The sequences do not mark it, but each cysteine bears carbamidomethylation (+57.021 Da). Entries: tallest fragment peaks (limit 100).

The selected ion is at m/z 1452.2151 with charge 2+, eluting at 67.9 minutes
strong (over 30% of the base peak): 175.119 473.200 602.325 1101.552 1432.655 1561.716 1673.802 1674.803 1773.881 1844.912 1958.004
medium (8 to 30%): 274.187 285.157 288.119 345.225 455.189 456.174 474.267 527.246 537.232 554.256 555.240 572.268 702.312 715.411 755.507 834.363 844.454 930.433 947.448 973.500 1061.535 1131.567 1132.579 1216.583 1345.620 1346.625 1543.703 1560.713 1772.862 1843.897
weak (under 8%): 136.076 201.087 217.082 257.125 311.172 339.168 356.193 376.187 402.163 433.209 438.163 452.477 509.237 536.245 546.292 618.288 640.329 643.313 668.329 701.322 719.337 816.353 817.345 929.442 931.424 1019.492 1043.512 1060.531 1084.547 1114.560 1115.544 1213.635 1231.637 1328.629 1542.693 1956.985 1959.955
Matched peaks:
- 175.119: y1
- 274.187: y2
- 345.225: y3
- 474.267: y4
- 602.325: y5
- 715.411: y6
- 844.454: y7
- 973.500: y8
- 1101.552: y9
- 1216.583: y10
- 1345.620: y11
- 1432.655: y12
- 1560.713: y13
- 1673.802: y14
- 1772.862: y15
- 1843.897: y16
- 1956.985: y17
- 217.082: b2
- 288.119: b3
- 402.163: b4
- 473.200: b5
- 572.268: b6
- 719.337: b7
- 834.363: b8
- 947.448: b9
- 1060.531: b10
- 1131.567: b11
- 1542.693: y13-H2O
- 455.189: b5-H2O
- 456.174: b5-NH3
- 554.256: b6-H2O
- 555.240: b6-NH3
- 701.322: b7-H2O
- 702.312: b7-NH3
- 816.353: b8-H2O
- 929.442: b9-H2O
- 1043.512: b10-NH3
- 201.087: int(EA)
- 257.125: int(ANA)
- 285.157: int(NAV)
- 356.193: int(ANAV)
- 376.187: int(FDI)
- 433.209: int(AVFD)
- 1132.579: b11 isotope
- 1346.625: y11 isotope
- 1561.716: y13 isotope
- 1674.803: y14 isotope
- 1773.881: y15 isotope
- 1844.912: y16 isotope
Possible identities:
- SEANAVFDILAVLQSEDQEEIQEAVR 0.99
Mods: none
Monoisotopic mass: 2902.4196 Da
Precursor error: -1.4 ppm
Intensity explained: 81%
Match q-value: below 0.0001
Precursor neutral mass: 2902.416 Da
Order taken from the database: S1-E2

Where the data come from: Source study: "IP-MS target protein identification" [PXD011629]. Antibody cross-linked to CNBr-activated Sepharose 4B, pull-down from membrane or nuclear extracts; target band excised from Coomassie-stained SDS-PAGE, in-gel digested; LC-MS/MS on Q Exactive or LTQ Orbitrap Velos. Experimental condition: material: SDS-PAGE gel band of immunoprecipitate; treatment: immunoprecipitation with monoclonal antibody; extract: antibody pull-down, in-gel digest. Digestion was done with trypsin. Fragmentation type: HCD.